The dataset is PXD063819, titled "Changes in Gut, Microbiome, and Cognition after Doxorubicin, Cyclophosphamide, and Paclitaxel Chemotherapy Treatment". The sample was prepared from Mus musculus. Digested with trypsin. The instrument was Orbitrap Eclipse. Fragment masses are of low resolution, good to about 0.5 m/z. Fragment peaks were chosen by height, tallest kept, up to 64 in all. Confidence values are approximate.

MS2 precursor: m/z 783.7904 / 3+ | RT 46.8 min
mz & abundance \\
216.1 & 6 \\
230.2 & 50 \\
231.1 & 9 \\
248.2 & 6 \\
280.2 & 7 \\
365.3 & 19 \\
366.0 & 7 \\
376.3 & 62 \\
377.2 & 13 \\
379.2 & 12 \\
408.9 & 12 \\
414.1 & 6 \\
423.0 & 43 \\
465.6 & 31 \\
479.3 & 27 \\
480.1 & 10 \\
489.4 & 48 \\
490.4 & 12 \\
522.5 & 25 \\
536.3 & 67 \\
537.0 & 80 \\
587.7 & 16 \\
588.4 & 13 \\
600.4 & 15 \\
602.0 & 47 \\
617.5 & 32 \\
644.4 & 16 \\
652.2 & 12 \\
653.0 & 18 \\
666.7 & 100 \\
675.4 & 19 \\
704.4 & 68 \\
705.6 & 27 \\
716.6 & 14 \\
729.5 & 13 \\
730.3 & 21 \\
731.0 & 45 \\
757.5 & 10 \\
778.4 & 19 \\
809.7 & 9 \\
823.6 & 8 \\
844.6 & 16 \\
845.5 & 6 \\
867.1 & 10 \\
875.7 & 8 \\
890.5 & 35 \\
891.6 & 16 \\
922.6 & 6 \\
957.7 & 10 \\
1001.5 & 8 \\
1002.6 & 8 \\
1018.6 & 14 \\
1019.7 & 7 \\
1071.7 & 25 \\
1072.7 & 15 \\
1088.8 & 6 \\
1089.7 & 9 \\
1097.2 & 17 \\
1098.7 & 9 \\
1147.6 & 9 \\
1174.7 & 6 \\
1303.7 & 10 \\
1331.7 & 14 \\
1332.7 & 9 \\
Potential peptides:
* [+229.1629]-K[+229.1629]GISLNMEQWSQLK[+229.1629] (confidence 0.99)
Modified residues: a TMT 6/10/11-plex tag on the N-terminus, a TMT 6/10/11-plex tag on K1 and a TMT 6/10/11-plex tag on K14
Elemental formula: C97[13C]12H180N23[15N]3O28S
Calculated monoisotopic mass: 2348.3495 Da
Matched intensity: 62%
From protein: Activated RNA polymerase II transcriptional coactivator p15 (Sub1, P11031)
Protein's organism: Mus musculus
Neutral mass: 2348.349 Da
Residues whose order the peaks leave open: K1-G2
Matched peaks: 376.3 [y1]; 489.4 [y2]; 617.5 [y3]; 704.4 [y4]; 890.5 [y5]; 1018.6 [y6]; 1147.6 [y7]; 644.4 [b2]; 757.5 [b3]; 379.2 [b3(2+)]; 844.6 [b4]; 423.0 [b4(2+)]; 957.7 [b5]; 479.3 [b5(2+)]; 1071.7 [b6]; 536.3 [b6(2+)]; 602.0 [b7(2+)]; 1331.7 [b8]; 666.7 [b8(2+)]; 730.3 [b9(2+)]; 823.6 [b10(2+)]; 867.1 [b11(2+)]; 600.4 [y3-NH3]; 1001.5 [y6-NH3]; 729.5 [a3]; 377.2 [y1 isotope]; 490.4 [y2 isotope]; 705.6 [y4 isotope]; 845.5 [b4 isotope]; 891.6 [y5 isotope]; 1019.7 [y6 isotope]; 1072.7 [b6 isotope]; 1332.7 [b8 isotope]